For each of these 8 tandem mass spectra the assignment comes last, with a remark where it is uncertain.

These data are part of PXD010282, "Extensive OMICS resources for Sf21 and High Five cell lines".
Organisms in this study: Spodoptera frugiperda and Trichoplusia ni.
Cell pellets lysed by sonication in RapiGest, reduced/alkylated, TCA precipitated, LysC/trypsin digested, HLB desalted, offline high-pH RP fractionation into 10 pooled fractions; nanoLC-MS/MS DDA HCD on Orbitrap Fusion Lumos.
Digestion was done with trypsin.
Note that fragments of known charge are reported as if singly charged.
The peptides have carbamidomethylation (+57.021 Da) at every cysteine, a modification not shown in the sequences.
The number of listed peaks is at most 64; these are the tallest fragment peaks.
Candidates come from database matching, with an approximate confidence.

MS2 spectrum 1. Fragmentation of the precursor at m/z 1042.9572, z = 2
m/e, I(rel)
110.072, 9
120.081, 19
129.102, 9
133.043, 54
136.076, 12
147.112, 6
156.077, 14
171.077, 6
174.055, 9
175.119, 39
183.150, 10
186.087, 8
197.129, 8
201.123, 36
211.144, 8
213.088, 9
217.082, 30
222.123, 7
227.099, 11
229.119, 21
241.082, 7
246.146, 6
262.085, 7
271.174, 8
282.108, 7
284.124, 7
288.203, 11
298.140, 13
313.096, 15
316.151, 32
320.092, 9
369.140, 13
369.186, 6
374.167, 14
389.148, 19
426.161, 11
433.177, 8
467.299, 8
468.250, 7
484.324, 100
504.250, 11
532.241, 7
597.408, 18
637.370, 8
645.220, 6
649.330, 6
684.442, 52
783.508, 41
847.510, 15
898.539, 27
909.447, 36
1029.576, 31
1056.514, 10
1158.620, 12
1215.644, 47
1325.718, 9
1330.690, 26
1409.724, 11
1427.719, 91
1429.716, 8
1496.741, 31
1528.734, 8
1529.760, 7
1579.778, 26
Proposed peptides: unidentified

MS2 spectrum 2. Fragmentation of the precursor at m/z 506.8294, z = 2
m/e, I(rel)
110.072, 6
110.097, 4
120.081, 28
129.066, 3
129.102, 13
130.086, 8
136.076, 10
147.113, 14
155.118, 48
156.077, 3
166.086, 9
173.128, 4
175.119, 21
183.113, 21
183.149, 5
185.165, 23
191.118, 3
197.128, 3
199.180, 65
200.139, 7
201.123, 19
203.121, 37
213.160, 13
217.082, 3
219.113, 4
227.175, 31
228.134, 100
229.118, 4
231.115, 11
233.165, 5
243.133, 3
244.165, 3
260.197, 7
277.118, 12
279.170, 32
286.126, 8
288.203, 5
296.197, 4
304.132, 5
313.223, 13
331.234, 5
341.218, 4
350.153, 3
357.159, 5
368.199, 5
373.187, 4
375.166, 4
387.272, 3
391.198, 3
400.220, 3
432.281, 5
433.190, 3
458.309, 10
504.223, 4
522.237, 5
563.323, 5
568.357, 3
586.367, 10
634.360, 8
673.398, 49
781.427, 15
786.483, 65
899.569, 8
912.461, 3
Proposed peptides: {"LLLSQAVLR": "firm, 99%"}
Peak assignments: 786.483 (y(7)), 199.180 (a(2)), 673.398 (y(6)), 227.175 (b(2)), 175.119 (y(1)), 458.309 (y(4)), 586.367 (y(5)), 899.569 (y(8)), 288.203 (y(2)), 387.272 (y(3)), 400.220 (int. LSQA)

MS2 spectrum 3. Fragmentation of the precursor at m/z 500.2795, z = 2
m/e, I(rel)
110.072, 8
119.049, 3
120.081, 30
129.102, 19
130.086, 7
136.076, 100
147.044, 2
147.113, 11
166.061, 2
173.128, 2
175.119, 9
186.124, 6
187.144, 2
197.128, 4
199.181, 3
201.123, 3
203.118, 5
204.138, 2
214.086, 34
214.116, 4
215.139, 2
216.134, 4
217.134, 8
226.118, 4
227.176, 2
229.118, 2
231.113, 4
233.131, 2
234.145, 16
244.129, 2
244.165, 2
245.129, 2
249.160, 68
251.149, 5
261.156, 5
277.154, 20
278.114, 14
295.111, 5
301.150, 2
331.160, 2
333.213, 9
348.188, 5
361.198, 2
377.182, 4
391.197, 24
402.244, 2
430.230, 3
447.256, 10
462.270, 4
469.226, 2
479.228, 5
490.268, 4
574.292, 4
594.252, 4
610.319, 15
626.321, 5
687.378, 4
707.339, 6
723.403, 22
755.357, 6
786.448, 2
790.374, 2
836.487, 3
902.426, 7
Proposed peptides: {"YIIYNVSK": "firm, 99%"}
Peak assignments: 136.076 (immonium Y), 249.160 (a(2)), 391.197 (int. IYN), 723.403 (y(6)), 277.154 (b(2)), 129.102 (y(1)-18), 234.145 (y(2)), 610.319 (y(5)), 278.114 (int. YN), 147.113 (y(1)), 447.256 (y(4)), 333.213 (y(3)), 130.086 (y(1)-17), 186.124 (int. NV-28), 377.182 (int. YNV), 216.134 (y(2)-18), 214.116 (int. NV), 490.268 (int. IYNV), 199.181 (int. II-28), 836.487 (y(7)), 430.230 (y(4)-17), 301.150 (int. NVS), 227.176 (int. II)

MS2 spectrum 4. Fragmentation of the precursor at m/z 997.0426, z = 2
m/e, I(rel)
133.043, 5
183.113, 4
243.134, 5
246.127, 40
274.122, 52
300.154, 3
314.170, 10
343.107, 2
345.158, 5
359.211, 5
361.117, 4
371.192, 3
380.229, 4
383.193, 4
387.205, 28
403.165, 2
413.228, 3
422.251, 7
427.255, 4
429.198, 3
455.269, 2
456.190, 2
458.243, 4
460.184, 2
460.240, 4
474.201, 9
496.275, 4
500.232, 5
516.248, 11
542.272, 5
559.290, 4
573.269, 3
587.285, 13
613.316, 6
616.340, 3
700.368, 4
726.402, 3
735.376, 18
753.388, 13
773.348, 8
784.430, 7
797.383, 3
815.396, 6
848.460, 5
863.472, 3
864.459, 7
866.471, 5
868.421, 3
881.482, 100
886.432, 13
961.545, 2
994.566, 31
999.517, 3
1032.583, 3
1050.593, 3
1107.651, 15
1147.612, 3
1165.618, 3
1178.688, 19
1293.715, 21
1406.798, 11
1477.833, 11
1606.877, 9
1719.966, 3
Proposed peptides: {"CLIEALDAILPPARPTDK": "good, 90%"}
Peak assignments: 881.482 (y(8)), 274.122 (b(2)), 246.127 (a(2)), 994.566 (y(9)), 387.205 (b(3)), 1293.715 (y(12)), 1178.688 (y(11)), 1107.651 (y(10)), 587.285 (b(5)), 886.432 (b(8)), 1406.798 (y(13)), 516.248 (b(4)), 1477.833 (y(14)), 314.170 (int. IEA), 1606.877 (y(15)), 422.251 (int. PPAR), 784.430 (y(7)), 864.459 (y(8)-17), 815.396 (b(7)), 359.211 (a(3)), 243.134 (int. IE), 133.043 (a(1)), 866.471 (b(16)^2), 460.240 (y(4)), 700.368 (b(6)), 559.290 (a(5)), 427.255 (int. LIEA), 999.517 (b(9)), 300.154 (int. ALD), 863.472 (y(8)-18), 1719.966 (y(16)), 797.383 (b(7)-18), 429.198 (int. EALD), 371.192 (int. ALDA), 868.421 (b(8)-18), 616.340 (y(5))

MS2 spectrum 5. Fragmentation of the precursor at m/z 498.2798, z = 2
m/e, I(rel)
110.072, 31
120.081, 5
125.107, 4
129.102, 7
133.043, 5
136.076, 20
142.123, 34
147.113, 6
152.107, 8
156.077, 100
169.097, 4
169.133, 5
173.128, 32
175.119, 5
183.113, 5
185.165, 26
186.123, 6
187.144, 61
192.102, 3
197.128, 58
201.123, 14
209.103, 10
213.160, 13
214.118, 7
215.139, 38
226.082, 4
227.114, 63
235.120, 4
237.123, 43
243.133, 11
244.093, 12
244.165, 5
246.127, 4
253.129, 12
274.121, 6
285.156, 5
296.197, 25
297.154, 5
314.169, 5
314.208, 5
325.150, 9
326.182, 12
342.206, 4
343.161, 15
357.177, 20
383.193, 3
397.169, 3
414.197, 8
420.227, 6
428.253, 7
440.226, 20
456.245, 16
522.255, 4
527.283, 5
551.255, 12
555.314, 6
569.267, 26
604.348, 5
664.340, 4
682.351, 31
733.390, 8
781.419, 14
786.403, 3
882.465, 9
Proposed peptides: no peptide assigned

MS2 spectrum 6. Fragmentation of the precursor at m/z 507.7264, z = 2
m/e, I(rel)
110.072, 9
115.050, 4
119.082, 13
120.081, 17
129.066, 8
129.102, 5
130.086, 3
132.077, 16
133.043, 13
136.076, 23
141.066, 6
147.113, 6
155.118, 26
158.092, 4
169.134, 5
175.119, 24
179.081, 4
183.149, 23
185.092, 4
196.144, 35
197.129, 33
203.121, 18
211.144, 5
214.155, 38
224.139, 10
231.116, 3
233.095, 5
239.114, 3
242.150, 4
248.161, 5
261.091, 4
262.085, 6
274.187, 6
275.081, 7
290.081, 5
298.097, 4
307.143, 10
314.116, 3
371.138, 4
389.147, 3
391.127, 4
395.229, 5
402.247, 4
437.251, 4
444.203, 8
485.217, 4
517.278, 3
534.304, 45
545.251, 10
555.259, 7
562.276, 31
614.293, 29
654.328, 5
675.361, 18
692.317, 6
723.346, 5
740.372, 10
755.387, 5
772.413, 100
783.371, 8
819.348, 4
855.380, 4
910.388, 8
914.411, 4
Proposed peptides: none found

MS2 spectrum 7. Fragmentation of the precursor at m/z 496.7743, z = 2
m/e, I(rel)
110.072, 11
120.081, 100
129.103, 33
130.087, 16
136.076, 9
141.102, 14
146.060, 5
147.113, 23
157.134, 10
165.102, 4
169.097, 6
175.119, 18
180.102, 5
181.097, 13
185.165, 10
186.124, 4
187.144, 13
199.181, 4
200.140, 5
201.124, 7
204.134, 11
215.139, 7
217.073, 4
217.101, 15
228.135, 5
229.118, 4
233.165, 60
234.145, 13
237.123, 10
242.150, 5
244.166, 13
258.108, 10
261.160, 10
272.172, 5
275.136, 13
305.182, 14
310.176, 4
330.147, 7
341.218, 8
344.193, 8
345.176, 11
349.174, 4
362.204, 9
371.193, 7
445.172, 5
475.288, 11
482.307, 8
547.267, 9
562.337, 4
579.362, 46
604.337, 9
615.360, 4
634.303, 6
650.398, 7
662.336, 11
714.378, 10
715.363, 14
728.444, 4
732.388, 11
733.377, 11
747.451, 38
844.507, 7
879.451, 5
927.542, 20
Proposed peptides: {"LFQEIQSK": "firm, 98%"}
Peak assignments: 120.081 (immonium F), 233.165 (a(2)), 129.103 (y(1)-18), 147.113 (y(1)), 130.087 (y(1)-17), 715.363 (y(6)-17), 234.145 (y(2)), 345.176 (y(3)-17), 475.288 (y(4)), 732.388 (y(6)), 261.160 (b(2)), 714.378 (y(6)-18), 362.204 (y(3)), 344.193 (y(3)-18), 371.193 (int. QEI), 879.451 (y(7))

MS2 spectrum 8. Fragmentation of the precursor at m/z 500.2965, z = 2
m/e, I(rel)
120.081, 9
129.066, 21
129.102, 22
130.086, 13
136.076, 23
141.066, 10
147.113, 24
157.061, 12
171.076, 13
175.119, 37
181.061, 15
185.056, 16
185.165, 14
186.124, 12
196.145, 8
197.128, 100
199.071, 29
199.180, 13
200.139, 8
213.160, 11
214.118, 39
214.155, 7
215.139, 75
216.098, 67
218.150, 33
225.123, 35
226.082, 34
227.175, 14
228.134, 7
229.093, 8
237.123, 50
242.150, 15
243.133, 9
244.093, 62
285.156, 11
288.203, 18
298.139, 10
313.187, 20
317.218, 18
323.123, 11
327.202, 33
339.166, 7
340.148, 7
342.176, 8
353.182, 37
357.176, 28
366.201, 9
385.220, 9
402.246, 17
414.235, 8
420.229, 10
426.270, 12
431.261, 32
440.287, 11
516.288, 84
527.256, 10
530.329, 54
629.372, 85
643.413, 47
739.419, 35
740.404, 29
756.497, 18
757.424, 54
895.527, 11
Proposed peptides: {"NELIVNVAK": "firm, 99%"}
Peak assignments: 216.098 (a(2)), 244.093 (b(2)), 530.329 (y(5)), 643.413 (y(6)), 226.082 (b(2)-18), 327.202 (int. IVN), 218.150 (y(2)), 431.261 (y(4)), 357.176 (b(3)), 147.113 (y(1)), 129.102 (y(1)-18), 313.187 (int. VNV), 756.497 (y(7)), 317.218 (y(3)), 130.086 (y(1)-17), 426.270 (int. IVNV), 285.156 (int. NVA), 440.287 (int. LIVN), 200.139 (y(2)-18), 414.235 (y(4)-17), 340.148 (b(3)-17), 339.166 (b(3)-18)